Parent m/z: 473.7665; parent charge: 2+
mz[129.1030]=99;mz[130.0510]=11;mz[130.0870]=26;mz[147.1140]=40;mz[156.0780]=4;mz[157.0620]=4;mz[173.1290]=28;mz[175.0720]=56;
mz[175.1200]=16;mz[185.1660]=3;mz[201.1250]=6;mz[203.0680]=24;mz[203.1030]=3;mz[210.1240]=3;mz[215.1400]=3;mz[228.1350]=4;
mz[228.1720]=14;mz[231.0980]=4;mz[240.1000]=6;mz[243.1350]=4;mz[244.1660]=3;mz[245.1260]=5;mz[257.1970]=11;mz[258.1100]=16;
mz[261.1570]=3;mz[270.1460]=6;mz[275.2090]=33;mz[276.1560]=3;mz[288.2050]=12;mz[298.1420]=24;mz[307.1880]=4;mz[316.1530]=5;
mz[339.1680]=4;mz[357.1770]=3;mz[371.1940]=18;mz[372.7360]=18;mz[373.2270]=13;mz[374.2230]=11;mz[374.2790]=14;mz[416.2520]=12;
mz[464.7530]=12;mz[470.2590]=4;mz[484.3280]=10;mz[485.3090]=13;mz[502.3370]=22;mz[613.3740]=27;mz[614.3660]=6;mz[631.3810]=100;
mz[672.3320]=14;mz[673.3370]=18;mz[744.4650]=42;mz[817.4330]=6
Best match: DSIEQVKK
ID confidence: confident
Modified residues: none | Formula: C40H71N11O15 | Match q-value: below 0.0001 | Residues the ladder does not order: none
Annotated peaks:
129.1030,y1-H2O
130.0870,y1-NH3
147.1140,y1
173.1290,int SI-CO
175.0720,a2
201.1250,int SI
203.0680,b2
215.1400,int IE-CO
228.1350,int QV
228.1720,int VK
240.1000,int EQ-H2O
243.1350,int IE
257.1970,y2-H2O
258.1100,int EQ
275.2090,y2
298.1420,b3-H2O
307.1880,y5-H2O++
316.1530,b3
339.1680,int EQV-H2O
357.1770,int EQV
371.1940,int IEQ
372.7360,y6++
374.2790,y3
416.2520,y7++
484.3280,y4-H2O
485.3090,y4-NH3
502.3370,y4
613.3740,y5-H2O
631.3810,y5
672.3320,b6
744.4650,y6

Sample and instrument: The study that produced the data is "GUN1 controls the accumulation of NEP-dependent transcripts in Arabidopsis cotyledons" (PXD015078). The sample is from Arabidopsis thaliana. Recorded for this sample: strain: Col-0; genotype: wild type; material: seedlings (cotyledons); treatment: lincomycin; time: 6 days after sowing; extract: soluble protein fraction. Proteolytic enzyme: trypsin. Spectrometer: Q Exactive.